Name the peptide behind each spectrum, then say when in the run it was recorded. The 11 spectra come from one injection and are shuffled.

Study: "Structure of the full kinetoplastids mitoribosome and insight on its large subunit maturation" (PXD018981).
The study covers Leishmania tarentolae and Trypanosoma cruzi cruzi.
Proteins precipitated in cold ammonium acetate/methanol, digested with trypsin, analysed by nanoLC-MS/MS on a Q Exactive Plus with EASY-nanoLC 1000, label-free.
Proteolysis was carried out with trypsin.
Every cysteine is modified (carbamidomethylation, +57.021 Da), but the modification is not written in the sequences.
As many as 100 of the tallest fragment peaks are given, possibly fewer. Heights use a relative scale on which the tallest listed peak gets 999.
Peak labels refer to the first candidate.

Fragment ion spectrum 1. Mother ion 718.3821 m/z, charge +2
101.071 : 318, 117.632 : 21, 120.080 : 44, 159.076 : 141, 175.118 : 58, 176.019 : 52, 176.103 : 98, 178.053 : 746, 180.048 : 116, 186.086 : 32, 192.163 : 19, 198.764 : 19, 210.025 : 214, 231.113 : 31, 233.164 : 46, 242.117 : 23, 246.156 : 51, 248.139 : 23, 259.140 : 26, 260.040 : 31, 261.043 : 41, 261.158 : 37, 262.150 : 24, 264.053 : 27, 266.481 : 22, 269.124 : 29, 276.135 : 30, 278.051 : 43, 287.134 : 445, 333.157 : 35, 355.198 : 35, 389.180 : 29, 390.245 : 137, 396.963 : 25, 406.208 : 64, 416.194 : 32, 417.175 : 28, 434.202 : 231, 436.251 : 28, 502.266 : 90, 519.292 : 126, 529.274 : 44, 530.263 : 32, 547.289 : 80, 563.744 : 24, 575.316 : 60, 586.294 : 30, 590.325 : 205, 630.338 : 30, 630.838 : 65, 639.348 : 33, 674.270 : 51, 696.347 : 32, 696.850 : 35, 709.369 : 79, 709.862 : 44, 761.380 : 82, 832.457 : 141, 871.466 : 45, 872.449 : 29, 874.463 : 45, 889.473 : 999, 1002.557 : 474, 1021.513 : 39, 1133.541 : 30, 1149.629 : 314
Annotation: 101.07 is immonium Q, 120.08 is immonium F, 159.08 is b2, 186.09 is int(GQ), 233.16 is int(FL-CO), 248.14 is int(QF-CO), 259.14 is a3, 261.16 is int(FL), 269.12 is b3-H2O, 276.14 is int(QF), 287.13 is b3, 333.16 is int(GQF), 390.25 is y3, 406.21 is a4, 416.19 is b4-H2O, 417.18 is b4-NH3, 434.20 is b4, 502.27 is y4-NH3, 519.29 is y4, 529.27 is b5-H2O, 530.26 is b5-NH3, 547.29 is b5, 575.32 is y10++, 586.29 is b6-H2O, 590.33 is y5, 630.34 is y11-H2O++, 630.84 is y11-NH3++, 639.35 is y11++, 709.37 is p-H2O++, 709.86 is p-NH3++, 832.46 is y7, 871.47 is y8-H2O, 872.45 is y8-NH3, 889.47 is y8, 1002.56 is y9, 1133.54 is b11, 1149.63 is y10
Leading candidate: TGQFLGLEAESRK, 0.99
RT: 73.9 min

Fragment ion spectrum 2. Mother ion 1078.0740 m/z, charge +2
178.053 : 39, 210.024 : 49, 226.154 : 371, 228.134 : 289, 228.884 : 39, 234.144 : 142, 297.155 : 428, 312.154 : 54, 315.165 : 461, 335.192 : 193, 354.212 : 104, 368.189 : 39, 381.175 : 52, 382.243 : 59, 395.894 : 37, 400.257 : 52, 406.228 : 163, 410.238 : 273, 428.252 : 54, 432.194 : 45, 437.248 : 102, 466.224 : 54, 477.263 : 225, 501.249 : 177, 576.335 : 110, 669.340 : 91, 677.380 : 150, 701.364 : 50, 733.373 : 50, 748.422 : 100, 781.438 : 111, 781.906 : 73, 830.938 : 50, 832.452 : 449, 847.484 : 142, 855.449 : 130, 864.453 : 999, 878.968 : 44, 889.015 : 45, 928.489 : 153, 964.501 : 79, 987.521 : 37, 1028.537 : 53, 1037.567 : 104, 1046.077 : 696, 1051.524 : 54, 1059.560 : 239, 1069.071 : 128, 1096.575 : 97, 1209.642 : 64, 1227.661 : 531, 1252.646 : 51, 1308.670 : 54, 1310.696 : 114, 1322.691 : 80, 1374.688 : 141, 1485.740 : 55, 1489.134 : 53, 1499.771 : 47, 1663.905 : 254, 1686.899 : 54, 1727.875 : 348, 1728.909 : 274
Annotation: 226.15 is int(PK), 228.13 is b2, 234.14 is y2, 297.16 is b3-H2O, 312.15 is int(PDV), 315.17 is b3, 335.19 is y3, 354.21 is int(PKQ), 381.18 is int(PAPD), 400.26 is a4, 406.23 is y4, 410.24 is b4-H2O, 428.25 is b4, 477.26 is y5, 501.25 is int(PKQM[+15.9949]), 576.34 is y6, 669.34 is int(PKQM[+15.9949]PA), 677.38 is y7, 748.42 is y8, 781.91 is b15-NH3++, 830.94 is b16-H2O++, 832.45 is y17-CH4SO++, 847.48 is y9, 855.45 is y17-H2O++, 864.45 is y17++, 928.49 is b8, 964.50 is y19++, 1028.54 is y20++, 1046.08 is p-CH4SO++, 1059.56 is y11, 1069.07 is p-H2O++, 1096.58 is b10, 1209.64 is y13-H2O, 1227.66 is y13, 1308.67 is b12, 1310.70 is y14-CH4SO, 1374.69 is y14, 1485.74 is y15-NH3, 1663.91 is y17-CH4SO, 1727.88 is y17
Leading candidate: VQSIPKQM[+15.9949]PAPDVATVAATSK, 0.99
RT: 72.7 min

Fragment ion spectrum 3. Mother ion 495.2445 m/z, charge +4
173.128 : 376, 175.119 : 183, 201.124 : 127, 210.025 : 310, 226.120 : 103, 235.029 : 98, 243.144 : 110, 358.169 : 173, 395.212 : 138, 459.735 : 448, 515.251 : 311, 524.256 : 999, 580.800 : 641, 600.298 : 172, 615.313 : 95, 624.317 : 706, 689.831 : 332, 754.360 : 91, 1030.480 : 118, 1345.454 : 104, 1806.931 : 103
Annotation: 173.13 is int(SI-CO), 175.12 is y1, 201.12 is int(SI), 226.12 is b2-NH3, 243.14 is b2, 358.17 is b3, 395.21 is y6++, 459.74 is y7++, 515.25 is y8-H2O++, 524.26 is y8++, 580.80 is y9++, 600.30 is b5, 615.31 is y10-H2O++, 624.32 is y10++, 689.83 is y11++, 754.36 is y12++, 1030.48 is y8-NH3
Leading candidate: NKDIEMSIEEESLRER, 0.99
RT: 87.1 min

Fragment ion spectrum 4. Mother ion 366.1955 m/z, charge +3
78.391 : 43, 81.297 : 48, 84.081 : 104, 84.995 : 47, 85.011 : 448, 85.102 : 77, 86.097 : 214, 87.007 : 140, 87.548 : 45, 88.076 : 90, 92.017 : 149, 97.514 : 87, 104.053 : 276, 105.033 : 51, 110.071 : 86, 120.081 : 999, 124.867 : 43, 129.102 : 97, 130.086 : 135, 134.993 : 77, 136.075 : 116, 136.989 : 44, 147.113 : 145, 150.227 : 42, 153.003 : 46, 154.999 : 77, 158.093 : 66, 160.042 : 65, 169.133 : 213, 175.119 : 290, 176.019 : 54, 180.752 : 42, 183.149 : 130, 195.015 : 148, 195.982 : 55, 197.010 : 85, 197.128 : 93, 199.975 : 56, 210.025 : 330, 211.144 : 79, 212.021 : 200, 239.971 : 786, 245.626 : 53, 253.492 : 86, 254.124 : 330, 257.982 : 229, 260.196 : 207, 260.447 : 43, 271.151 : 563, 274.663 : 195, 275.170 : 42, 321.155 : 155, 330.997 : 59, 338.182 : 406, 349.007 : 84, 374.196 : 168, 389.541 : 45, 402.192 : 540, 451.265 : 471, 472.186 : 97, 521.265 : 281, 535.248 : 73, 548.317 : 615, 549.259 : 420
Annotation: 86.10 is immonium L/I, 104.05 is immonium M, 120.08 is immonium F, 136.08 is immonium Y, 158.09 is y1-NH3, 175.12 is y1, 183.15 is int(PL-CO), 211.14 is int(PL), 254.12 is b2-NH3, 271.15 is b2, 274.66 is y4++, 321.16 is y2-NH3, 338.18 is y2, 374.20 is a3, 402.19 is b3, 451.27 is y3, 521.27 is a4, 548.32 is y4, 549.26 is b4
Leading candidate: NRMFPLYR, 0.99
RT: 81.9 min

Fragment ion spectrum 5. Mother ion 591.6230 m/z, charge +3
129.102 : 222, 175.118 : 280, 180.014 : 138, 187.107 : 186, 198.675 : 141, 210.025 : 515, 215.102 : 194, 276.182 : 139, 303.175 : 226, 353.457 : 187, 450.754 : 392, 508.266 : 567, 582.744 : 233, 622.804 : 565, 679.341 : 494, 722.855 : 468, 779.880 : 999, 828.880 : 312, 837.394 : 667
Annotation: 175.12 is y1, 187.11 is a2, 215.10 is b2, 303.18 is y2, 450.75 is y7++, 508.27 is y8++, 622.80 is y10++, 679.34 is y11++, 722.86 is y12++, 779.88 is y13++, 828.88 is y14-NH3++, 837.39 is y14++
Leading candidate: VDNSLNDDAIRQEQR, 0.99
RT: 59.8 min

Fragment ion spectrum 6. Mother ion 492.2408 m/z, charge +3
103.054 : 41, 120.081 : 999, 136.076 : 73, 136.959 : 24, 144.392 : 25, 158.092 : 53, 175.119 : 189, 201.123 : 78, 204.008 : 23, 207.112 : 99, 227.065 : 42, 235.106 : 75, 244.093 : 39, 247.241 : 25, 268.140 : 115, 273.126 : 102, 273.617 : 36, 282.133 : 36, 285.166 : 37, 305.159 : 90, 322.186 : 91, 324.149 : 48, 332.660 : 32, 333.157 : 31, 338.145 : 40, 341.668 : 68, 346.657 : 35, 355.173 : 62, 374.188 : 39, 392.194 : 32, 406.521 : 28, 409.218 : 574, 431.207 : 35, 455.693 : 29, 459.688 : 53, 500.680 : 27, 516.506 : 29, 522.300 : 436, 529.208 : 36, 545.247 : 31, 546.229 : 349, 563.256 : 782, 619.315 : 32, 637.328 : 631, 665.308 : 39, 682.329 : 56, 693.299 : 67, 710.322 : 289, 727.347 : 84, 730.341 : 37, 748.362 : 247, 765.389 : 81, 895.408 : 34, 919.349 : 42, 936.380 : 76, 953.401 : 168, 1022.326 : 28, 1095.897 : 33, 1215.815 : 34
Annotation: 120.08 is immonium F, 136.08 is immonium Y, 158.09 is y1-NH3, 175.12 is y1, 201.12 is int(LS), 207.11 is int(SF-CO), 235.11 is int(SF), 244.09 is int(QD), 268.14 is b2-NH3, 273.13 is b4-H2O++, 273.62 is b4-NH3++, 282.13 is b4++, 285.17 is b2, 305.16 is y2-NH3, 322.19 is y2, 346.66 is b5-H2O++, 374.19 is y6-H2O++, 392.19 is y3-NH3, 409.22 is y3, 431.21 is b3-NH3, 522.30 is y4, 545.25 is b4-H2O, 546.23 is b4-NH3, 563.26 is b4, 619.32 is y5-H2O, 637.33 is y5, 665.31 is y10-NH3++, 682.33 is a5, 693.30 is b5-NH3, 710.32 is b5, 748.36 is y6-NH3, 765.39 is y6, 936.38 is b7-NH3, 953.40 is b7
Leading candidate: QRYDFQDLSFR, 0.99
RT: 104.8 min

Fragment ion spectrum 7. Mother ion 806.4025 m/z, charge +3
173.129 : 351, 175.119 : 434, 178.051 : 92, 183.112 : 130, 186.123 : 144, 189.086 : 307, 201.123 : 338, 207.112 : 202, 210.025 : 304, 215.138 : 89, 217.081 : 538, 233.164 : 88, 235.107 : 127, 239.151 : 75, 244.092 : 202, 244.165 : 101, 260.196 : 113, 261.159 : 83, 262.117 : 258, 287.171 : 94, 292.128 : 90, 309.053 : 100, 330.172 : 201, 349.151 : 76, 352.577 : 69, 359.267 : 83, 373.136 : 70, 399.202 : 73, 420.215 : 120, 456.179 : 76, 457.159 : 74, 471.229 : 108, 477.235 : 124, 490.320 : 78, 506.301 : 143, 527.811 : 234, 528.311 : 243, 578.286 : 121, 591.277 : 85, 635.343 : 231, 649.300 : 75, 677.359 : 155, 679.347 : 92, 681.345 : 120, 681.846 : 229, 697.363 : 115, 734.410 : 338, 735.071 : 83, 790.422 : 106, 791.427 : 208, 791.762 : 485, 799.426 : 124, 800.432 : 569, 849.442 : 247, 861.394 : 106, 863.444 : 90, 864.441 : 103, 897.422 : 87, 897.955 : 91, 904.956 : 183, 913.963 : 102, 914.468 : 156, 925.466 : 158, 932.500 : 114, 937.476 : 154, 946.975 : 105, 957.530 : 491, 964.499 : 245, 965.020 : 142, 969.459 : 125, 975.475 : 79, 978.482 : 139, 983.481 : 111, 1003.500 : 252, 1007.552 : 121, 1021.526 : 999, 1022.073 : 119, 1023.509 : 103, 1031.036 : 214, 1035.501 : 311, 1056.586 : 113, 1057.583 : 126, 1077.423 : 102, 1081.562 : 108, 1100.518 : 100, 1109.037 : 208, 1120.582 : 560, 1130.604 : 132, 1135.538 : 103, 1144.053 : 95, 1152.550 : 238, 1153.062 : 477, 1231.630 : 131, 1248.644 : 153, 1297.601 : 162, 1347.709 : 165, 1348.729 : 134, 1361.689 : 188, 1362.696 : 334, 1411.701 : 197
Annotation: 173.13 is a2, 183.11 is b2-H2O, 201.12 is b2, 260.20 is y2, 287.17 is int(TGK), 349.15 is int(SFN), 359.27 is y3, 373.14 is int(NEE), 506.30 is y4, 591.28 is b5, 635.34 is y5, 649.30 is b11++, 697.36 is y12-H2O++, 734.41 is y6, 849.44 is y15++, 863.44 is y7, 904.96 is y16-H2O++, 913.96 is y16++, 914.47 is y16++ isotope, 964.50 is y8, 978.48 is y17++, 1003.50 is y9-H2O, 1021.53 is y9, 1035.50 is y18++, 1056.59 is y10-CH4SO, 1057.58 is y10-CH4SO isotope, 1100.52 is y19-NH3++, 1109.04 is y19++, 1120.58 is y10, 1144.05 is y20-NH3++, 1152.55 is y20++, 1231.63 is y11-NH3, 1248.64 is y11, 1297.60 is b11, 1347.71 is y12-CH4SO, 1411.70 is y12
Leading candidate: ISFNEETGKYQVGTEVEM[+15.9949]VIK, 0.99
RT: 119.8 min

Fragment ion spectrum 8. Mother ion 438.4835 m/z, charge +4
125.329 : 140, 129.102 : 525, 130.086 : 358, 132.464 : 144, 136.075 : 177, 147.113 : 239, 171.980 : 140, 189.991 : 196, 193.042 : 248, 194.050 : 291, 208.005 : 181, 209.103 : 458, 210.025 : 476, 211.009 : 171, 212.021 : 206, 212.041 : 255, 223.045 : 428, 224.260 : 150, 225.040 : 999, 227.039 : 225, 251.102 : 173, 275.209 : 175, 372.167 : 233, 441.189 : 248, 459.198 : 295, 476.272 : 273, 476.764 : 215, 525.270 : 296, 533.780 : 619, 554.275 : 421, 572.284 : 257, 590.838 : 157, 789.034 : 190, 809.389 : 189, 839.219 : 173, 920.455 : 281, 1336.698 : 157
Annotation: 129.10 is y1-H2O, 130.09 is y1-NH3, 136.08 is immonium Y, 147.11 is y1, 209.10 is b2, 275.21 is y2, 372.17 is b3, 441.19 is b4-H2O, 459.20 is b4, 476.27 is y7++, 525.27 is y8-NH3++, 533.78 is y8++, 554.28 is b5-H2O, 572.28 is b5
Leading candidate: AHYSLIDYDRIEKK, 0.99
RT: 75.9 min

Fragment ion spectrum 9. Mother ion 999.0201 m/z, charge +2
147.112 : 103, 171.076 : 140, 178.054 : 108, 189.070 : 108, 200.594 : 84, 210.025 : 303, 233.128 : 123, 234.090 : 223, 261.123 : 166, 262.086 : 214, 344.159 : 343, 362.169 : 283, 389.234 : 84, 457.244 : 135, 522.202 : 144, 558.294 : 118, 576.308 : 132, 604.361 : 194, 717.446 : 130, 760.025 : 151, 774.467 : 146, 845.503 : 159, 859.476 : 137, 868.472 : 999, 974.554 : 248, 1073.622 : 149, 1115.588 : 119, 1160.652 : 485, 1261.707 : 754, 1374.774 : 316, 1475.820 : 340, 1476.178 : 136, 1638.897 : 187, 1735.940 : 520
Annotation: 147.11 is y1, 233.13 is int(PY-CO), 234.09 is a2, 261.12 is int(PY), 262.09 is b2, 344.16 is int(TPY-H2O), 362.17 is int(TPY), 389.23 is y3, 522.20 is b4, 604.36 is y5, 717.45 is y6, 774.47 is y7, 845.50 is y8, 859.48 is y16-H2O++, 868.47 is y16++, 974.55 is y9, 1073.62 is y10, 1160.65 is y11, 1261.71 is y12, 1374.77 is y13, 1475.82 is y14, 1638.90 is y15, 1735.94 is y16
Leading candidate: CTPYTLTSVEAGISKLEK, 0.98
RT: 127.8 min

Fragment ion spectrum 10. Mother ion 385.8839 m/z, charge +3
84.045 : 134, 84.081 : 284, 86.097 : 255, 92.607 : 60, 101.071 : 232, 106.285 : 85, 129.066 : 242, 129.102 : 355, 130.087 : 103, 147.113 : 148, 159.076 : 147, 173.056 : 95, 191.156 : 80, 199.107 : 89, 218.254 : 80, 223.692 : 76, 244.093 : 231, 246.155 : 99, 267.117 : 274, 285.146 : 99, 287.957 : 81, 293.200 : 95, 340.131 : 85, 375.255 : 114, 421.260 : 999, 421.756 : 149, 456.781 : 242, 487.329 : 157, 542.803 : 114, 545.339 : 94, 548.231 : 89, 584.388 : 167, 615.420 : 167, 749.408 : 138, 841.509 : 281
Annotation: 84.05 is immonium E-H2O, 84.08 is immonium K-NH3, 86.10 is immonium L/I, 101.07 is a2, 129.07 is b2, 129.10 is y1-H2O, 130.09 is y1-NH3, 147.11 is y1, 173.06 is int(GD), 244.09 is b3, 421.26 is y7++, 456.78 is y8++, 487.33 is y4, 542.80 is y10++, 615.42 is y5, 841.51 is y7
Leading candidate: AGDAPEKVLQK, 0.99
RT: 36.2 min

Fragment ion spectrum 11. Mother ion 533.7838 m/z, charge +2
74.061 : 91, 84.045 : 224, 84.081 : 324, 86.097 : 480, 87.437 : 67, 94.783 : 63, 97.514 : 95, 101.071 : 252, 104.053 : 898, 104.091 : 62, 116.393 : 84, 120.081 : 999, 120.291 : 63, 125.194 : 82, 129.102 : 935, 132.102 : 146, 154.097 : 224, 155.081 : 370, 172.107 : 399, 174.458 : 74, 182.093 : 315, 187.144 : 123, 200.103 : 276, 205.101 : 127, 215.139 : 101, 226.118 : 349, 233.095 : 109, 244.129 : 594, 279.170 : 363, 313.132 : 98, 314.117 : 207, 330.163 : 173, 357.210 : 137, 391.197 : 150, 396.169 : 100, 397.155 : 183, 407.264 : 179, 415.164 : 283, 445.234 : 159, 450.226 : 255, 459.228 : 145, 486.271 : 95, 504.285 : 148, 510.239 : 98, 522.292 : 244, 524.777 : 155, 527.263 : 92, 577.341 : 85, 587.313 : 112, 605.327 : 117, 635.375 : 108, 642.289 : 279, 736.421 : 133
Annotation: 74.06 is immonium T, 84.05 is immonium Q-NH3, 84.08 is immonium K-NH3, 86.10 is immonium L/I, 101.07 is a1, 104.05 is immonium M, 120.08 is immonium F, 132.10 is y1, 172.11 is a2, 182.09 is b2-H2O, 187.14 is int(TL-CO), 200.10 is b2, 205.10 is int(MT-CO), 215.14 is int(TL), 233.10 is int(MT), 244.13 is int(DK), 279.17 is y2, 313.13 is b3-H2O, 314.12 is b3-NH3, 330.16 is int(TLD), 391.20 is int(DKF), 407.26 is y3, 415.16 is b4-NH3, 459.23 is b8-H2O++, 504.29 is y4-H2O, 522.29 is y4, 524.78 is p-H2O++, 527.26 is b5-H2O, 635.38 is y5, 642.29 is b6-H2O, 736.42 is y6
Leading candidate: QAMTLDKFL, 0.99
RT: 119.0 min